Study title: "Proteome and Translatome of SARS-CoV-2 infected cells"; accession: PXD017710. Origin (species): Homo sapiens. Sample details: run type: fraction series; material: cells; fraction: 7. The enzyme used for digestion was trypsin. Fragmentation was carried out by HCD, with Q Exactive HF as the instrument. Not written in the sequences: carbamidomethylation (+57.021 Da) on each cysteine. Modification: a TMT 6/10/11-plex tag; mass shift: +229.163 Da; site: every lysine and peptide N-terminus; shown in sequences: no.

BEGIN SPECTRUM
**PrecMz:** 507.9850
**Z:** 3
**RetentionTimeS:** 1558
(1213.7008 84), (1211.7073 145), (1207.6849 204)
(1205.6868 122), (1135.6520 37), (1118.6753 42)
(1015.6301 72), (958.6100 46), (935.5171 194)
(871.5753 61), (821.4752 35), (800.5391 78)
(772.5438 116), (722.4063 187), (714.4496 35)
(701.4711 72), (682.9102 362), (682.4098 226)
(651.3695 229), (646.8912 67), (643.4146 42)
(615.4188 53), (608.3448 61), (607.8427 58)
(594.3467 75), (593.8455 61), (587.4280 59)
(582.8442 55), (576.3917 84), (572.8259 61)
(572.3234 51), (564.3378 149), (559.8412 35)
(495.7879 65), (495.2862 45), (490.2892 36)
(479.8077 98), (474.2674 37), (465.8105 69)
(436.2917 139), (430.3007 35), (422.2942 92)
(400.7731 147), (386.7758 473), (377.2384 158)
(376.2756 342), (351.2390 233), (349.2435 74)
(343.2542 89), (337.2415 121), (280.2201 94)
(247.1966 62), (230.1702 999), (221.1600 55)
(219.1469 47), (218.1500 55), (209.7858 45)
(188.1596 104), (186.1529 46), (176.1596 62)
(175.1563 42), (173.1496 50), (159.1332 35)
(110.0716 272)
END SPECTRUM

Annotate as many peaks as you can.
376.2756 y1 +K, 564.3378 y3 +GM, 651.3695 y4 +S, 722.4063 y5 +A, 821.4752 y6 +V, 935.5171 y8 +GG, 587.4280 b1 +K, 701.4711 b3 +GG, 351.2390 b3++, 800.5391 b4 +V, 400.7731 b4++, 871.5753 b5 +A, 436.2917 b5++, 958.6100 b6 +S, 479.8077 b6++, 1015.6301 b7 +G, 490.2892 y2-NH3, 772.5438 a4, 230.1702 intact tag

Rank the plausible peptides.
KGGVASGMK [99%]

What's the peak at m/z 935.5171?
m/z 935.5171 is identified as y8, representing the last 8 residues (GGVASGMK), charge 1+.

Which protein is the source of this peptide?
Villin-1 (VIL1, P09327), residues 119 to 127.

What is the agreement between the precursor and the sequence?
The expected m/z is 507.9845, making the error +1.0 ppm.

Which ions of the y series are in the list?
y1, y3, y4, y5, y6 and y8.